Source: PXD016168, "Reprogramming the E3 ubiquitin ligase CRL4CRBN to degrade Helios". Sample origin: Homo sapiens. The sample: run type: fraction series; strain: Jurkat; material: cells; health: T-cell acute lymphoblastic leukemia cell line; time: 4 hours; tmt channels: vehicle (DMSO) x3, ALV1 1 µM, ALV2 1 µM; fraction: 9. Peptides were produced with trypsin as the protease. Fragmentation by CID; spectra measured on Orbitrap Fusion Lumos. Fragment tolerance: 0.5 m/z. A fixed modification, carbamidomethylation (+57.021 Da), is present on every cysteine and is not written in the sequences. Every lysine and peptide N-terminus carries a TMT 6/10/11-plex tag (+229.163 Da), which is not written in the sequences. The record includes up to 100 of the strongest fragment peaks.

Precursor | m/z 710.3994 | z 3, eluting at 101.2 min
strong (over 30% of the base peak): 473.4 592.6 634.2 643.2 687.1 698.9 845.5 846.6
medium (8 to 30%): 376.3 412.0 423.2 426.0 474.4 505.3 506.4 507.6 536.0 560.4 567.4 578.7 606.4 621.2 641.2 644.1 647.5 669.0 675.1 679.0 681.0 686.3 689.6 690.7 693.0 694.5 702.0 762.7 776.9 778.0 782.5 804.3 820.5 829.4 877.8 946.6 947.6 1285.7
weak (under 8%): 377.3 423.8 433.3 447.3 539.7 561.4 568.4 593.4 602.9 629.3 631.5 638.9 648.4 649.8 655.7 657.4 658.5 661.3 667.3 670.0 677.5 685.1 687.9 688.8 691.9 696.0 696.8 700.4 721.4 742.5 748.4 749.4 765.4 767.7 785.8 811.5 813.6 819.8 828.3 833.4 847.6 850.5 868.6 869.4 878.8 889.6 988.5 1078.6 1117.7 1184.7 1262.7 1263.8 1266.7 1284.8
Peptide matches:
1) SLHPWYGITPTSSPK (0.99)
PTMs: only the fixed ones; Chemical formula: C94[13C]8H155N21[15N]2O26; Monoisotopic mass: 2128.1723 Da; Precursor neutral mass: 2128.176 Da
Peak assignments:
376.3 y1
473.4 y2
560.4 y3
647.5 y4
748.4 y5
845.5 y6
946.6 y7
567.4 b3
426.0 b5^2
536.0 b7^2
592.6 b8^2
1284.8 b9
643.2 b9^2
829.4 b13^2
877.8 b14^2
377.3 y1 isotope
474.4 y2 isotope
561.4 y3 isotope
568.4 b3 isotope
648.4 y4 isotope